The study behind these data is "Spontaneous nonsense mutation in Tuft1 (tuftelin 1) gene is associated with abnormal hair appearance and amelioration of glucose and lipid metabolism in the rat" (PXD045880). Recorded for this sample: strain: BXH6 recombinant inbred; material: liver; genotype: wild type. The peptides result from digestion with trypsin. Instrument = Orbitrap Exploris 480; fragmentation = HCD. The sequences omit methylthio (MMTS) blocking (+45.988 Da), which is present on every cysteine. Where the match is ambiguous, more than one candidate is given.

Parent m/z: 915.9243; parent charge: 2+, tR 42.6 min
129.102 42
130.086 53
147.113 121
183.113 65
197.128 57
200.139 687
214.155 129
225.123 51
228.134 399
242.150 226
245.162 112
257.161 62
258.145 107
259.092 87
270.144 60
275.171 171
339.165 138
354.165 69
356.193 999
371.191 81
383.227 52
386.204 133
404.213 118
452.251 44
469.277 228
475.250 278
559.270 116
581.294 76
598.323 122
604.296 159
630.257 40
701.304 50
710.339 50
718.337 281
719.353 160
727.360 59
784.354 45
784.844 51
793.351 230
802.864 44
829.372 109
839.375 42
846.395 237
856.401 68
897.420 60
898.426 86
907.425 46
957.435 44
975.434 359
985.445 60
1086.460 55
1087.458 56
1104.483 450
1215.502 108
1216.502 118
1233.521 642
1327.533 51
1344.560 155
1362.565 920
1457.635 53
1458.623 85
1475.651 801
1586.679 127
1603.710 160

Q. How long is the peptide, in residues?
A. The peptide has 15 residues.

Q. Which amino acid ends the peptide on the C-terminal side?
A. K, that is, lysine.

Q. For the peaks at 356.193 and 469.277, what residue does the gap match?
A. The separation is 113.084, consistent with leucine or isoleucine (L/I) at residue mass 113.084.

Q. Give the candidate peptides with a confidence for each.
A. NLQLEEEEQNEAEQK
Confidence in the match: confident, 99%

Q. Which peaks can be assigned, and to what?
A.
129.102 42 y1-H2O
130.086 53 y1-NH3
147.113 121 y1
183.113 65 unknown
197.128 57 unknown
200.139 687 a2
214.155 129 int. LQ-CO
225.123 51 unknown
228.134 399 b2
242.150 226 int. LQ
245.162 112 unknown
257.161 62 y2-H2O
258.145 107 y2-NH3
259.092 87 int. EE
270.144 60 unknown
275.171 171 y2
339.165 138 b3-NH3
354.165 69 unknown
356.193 999 b3
371.191 81 int. QLE
383.227 52 unknown
386.204 133 y3-H2O
404.213 118 y3
452.251 44 b4-NH3
469.277 228 b4
475.250 278 y4
559.270 116 unknown
581.294 76 b5-NH3
598.323 122 b5
604.296 159 y5
630.257 40 unknown
701.304 50 y6-NH3
710.339 50 b6-NH3
718.337 281 y6
719.353 160 unknown
727.360 59 b6
784.354 45 unknown
784.844 51 unknown
793.351 230 y13-H2O 2+
802.864 44 unknown
829.372 109 y7-NH3
839.375 42 b7-NH3
846.395 237 y7
856.401 68 b7
897.420 60 unknown
898.426 86 unknown
907.425 46 unknown
957.435 44 y8-H2O
975.434 359 y8
985.445 60 b8
1086.460 55 y9-H2O
1087.458 56 y9-NH3
1104.483 450 y9
1215.502 108 y10-H2O
1216.502 118 y10-NH3
1233.521 642 y10
1327.533 51 unknown
1344.560 155 y11-H2O
1362.565 920 y11
1457.635 53 y12-H2O
1458.623 85 y12-NH3
1475.651 801 y12
1586.679 127 y13-NH3
1603.710 160 y13

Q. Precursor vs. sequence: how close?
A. Calc. m/z 915.9212, error +3.3 ppm.

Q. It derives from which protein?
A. Negative regulator of ubiquitin-like proteins 1 (Nub1, A0ABK0LZ87), residues 176 to 190.